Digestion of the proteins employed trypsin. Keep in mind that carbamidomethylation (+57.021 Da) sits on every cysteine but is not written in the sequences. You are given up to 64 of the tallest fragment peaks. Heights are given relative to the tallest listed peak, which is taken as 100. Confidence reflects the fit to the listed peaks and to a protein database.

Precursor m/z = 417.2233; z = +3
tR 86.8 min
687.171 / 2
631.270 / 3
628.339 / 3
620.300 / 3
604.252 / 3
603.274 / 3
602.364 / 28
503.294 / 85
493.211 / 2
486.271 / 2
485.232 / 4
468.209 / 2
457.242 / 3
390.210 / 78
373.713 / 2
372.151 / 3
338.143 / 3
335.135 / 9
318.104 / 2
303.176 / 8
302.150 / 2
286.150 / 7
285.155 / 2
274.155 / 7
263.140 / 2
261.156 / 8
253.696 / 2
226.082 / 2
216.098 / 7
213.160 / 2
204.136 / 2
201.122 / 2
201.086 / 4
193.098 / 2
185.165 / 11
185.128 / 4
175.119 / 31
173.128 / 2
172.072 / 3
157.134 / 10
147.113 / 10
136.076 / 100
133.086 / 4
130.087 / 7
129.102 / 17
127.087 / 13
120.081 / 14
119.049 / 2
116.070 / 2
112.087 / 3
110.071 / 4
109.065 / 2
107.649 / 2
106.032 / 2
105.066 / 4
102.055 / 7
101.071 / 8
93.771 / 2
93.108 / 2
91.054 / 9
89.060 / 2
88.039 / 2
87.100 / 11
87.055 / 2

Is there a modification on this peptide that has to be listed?
None.

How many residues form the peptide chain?
Residue count: 11.

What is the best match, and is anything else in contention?
- LAENGYVISQR (99%)

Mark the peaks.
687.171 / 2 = none
631.270 / 3 = b_6-NH3
628.339 / 3 = none
620.300 / 3 = none
604.252 / 3 = none
603.274 / 3 = none
602.364 / 28 = y_5
503.294 / 85 = y_4
493.211 / 2 = none
486.271 / 2 = y_4-NH3
485.232 / 4 = b_5
468.209 / 2 = b_5-NH3
457.242 / 3 = a_5
390.210 / 78 = y_3
373.713 / 2 = none
372.151 / 3 = int(AENG)
338.143 / 3 = none
335.135 / 9 = int(NGY)
318.104 / 2 = none
303.176 / 8 = y_2
302.150 / 2 = none
286.150 / 7 = y_2-NH3
285.155 / 2 = none
274.155 / 7 = none
263.140 / 2 = int(YV)
261.156 / 8 = none
253.696 / 2 = none
226.082 / 2 = none
216.098 / 7 = int(SQ)
213.160 / 2 = int(VI)
204.136 / 2 = none
201.122 / 2 = int(IS)
201.086 / 4 = int(AE)
193.098 / 2 = none
185.165 / 11 = int(VI-CO)
185.128 / 4 = b_2
175.119 / 31 = y_1
173.128 / 2 = int(IS-CO)
172.072 / 3 = int(NG)
157.134 / 10 = a_2
147.113 / 10 = none
136.076 / 100 = immonium Y
133.086 / 4 = none
130.087 / 7 = none
129.102 / 17 = none
127.087 / 13 = none
120.081 / 14 = none
119.049 / 2 = none
116.070 / 2 = none
112.087 / 3 = immonium R-NH3
110.071 / 4 = none
109.065 / 2 = none
107.649 / 2 = none
106.032 / 2 = none
105.066 / 4 = none
102.055 / 7 = immonium E
101.071 / 8 = immonium Q
93.771 / 2 = none
93.108 / 2 = none
91.054 / 9 = none
89.060 / 2 = none
88.039 / 2 = none
87.100 / 11 = none
87.055 / 2 = immonium N

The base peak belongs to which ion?
You are looking at immonium Y at m/z 136.076, which corresponds to the immonium ion of tyrosine.

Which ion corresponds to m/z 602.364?
The m/z 602.364 peak is y_5, meaning the last 5 residues (VISQR), charge 1+.